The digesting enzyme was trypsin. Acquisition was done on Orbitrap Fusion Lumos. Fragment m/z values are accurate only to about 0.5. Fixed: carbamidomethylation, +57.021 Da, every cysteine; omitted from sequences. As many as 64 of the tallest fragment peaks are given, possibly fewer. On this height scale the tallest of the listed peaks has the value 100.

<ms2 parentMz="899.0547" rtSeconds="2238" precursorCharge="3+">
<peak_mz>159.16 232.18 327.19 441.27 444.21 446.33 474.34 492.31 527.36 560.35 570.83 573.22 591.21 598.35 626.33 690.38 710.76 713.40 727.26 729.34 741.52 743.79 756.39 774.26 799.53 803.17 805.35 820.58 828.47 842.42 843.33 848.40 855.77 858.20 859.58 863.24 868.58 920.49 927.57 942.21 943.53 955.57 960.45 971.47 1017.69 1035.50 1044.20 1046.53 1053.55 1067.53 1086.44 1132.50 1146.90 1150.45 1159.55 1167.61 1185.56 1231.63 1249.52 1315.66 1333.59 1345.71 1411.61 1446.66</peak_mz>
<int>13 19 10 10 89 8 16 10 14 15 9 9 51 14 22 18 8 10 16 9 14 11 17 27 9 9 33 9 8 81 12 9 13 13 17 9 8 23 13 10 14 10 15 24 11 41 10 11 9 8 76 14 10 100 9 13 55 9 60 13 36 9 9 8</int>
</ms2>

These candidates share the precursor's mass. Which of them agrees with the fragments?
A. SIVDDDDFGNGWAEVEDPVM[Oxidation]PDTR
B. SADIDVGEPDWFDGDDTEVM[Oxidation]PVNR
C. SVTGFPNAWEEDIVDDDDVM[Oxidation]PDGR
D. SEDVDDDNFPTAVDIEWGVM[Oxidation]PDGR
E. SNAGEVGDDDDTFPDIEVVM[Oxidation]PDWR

(C)
Counting the matched b and y ions gives 0 for A, 3 for B, 16 for C, 7 for D and 3 for E.

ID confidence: 99%
Labelled peaks: {"232.18": "y2 +GR", "444.21": "y4 +PD", "591.21": "y5 +M[Oxidation]", "690.38": "y6 +V", "805.35": "y7 +D", "920.49": "y8 +D", "1035.50": "y9 +D", "1150.45": "y10 +D", "1249.52": "y11 +V", "868.58": "y15²⁺", "492.31": "b5", "774.26": "b8 +PNA", "960.45": "b9 +W", "1333.59": "b12 +EED", "1446.66": "b13 +I", "573.22": "y5-H2O", "1132.50": "y10-H2O", "327.19": "b4-H2O", "474.34": "b5-H2O", "756.39": "b8-H2O", "943.53": "b9-NH3", "1044.20": "b19-H2O²⁺"}